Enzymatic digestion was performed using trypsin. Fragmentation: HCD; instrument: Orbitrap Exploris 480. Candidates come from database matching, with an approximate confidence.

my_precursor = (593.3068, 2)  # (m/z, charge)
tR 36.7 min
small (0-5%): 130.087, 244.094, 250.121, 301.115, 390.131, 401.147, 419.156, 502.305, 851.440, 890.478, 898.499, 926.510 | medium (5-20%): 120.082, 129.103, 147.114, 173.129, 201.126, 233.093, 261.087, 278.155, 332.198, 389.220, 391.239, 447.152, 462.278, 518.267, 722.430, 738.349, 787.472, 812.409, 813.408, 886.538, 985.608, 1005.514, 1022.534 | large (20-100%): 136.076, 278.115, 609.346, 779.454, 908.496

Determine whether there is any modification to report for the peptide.
No, there is none to report.

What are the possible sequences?
  YNEGLFAIMK	0.99

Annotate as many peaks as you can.
136.076 Y immonium; 908.496 y8; 779.454 y7; 609.346 y5; 278.115 b2; 278.155 y2; 1022.534 y9; 462.278 y4; 261.087 b2-NH3; 147.114 y1; 447.152 b4-NH3; 120.082 F immonium; 391.239 y3; 722.430 y6; 389.220 internal-GLFA; 129.103 y1-H2O; 332.198 internal-LFA; 1005.514 y9-NH3; 130.087 y1-NH3; 390.131 b3-NH3; 244.094 internal-NE; 250.121 a2; 890.478 y8-H2O; 301.115 internal-NEG

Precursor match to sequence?
Calculation gives m/z 593.3023, hence an error of +7.6 ppm.

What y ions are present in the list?
y1, y2, y3, y4, y5, y6, y7, y8 and y9.

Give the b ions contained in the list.
b2.

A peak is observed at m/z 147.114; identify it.
m/z 147.114 is y1: the last residue (K), charge 1+.